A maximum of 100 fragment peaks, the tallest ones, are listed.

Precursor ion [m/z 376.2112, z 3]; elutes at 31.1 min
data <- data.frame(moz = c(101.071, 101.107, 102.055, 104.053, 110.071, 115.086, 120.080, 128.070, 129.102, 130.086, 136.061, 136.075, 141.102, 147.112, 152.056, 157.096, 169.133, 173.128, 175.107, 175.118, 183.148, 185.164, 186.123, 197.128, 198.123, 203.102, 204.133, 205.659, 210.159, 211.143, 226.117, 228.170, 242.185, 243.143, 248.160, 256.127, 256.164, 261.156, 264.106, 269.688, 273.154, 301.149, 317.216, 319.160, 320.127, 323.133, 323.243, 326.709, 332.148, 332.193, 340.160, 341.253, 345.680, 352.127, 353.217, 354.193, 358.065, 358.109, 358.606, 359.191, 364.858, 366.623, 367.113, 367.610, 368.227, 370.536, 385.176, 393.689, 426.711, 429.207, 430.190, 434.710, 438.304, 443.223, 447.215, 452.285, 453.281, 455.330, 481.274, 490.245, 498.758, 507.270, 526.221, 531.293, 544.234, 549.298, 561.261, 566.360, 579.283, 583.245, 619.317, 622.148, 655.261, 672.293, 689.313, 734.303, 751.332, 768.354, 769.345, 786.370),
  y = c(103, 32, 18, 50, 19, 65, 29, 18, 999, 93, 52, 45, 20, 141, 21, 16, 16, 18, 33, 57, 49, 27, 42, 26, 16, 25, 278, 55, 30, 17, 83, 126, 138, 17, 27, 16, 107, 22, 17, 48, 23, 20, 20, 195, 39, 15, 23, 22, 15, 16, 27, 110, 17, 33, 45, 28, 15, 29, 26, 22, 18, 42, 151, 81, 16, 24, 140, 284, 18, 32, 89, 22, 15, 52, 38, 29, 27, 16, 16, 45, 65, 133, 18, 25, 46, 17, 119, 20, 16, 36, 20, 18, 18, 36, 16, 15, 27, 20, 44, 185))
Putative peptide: IKVPQNQN(deam)GK
Probability correct: 99%
Modifications: deamidation on N8; Precursor error: -2.2 ppm; Bonds covered: 9 of 9; Organism: Homo sapiens
Annotation: {"129.102": "y_1-H2O", "393.689": "y_7++", "204.133": "y_2", "319.160": "y_3", "786.370": "y_7", "147.112": "y_1", "385.176": "y_7-NH3++", "242.185": "b_2", "507.270": "y_9++", "228.170": "KV internal", "561.261": "y_5", "341.253": "b_3", "101.071": "imm(Q)", "130.086": "y_1-NH3", "430.190": "y_4-NH3", "226.117": "PQ internal", "498.758": "y_9-NH3++", "443.223": "y_8++", "544.234": "y_5-NH3", "769.345": "y_7-NH3", "186.123": "y_2-H2O", "447.215": "y_4", "672.293": "y_6-NH3", "583.245": "PQNQN(deam) internal", "429.207": "y_4-H2O", "101.107": "imm(K)", "453.281": "KVPQ internal", "340.160": "PQN internal", "197.128": "VP internal", "370.536": "prec-NH3+++", "323.243": "b_3-H2O", "434.710": "y_8-NH3++", "566.360": "b_5", "301.149": "y_3-H2O", "211.143": "b_4-NH3++", "198.123": "PQ-CO internal", "689.313": "y_6", "332.193": "b_6-NH3++", "169.133": "VP-CO internal", "438.304": "b_4"}

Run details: The sample was obtained from Homo sapiens. Recorded for this sample: strain: K562; material: nuclei; treatment: UV crosslinking; dose: 0.4 J/cm2 UVC; extract: serial poly(A) RNA interactome capture; method: nanoLC-MS/MS Q Exactive Plus, data-dependent; fraction: strong anion exchange pH 11. MS/MS fragmentation: HCD.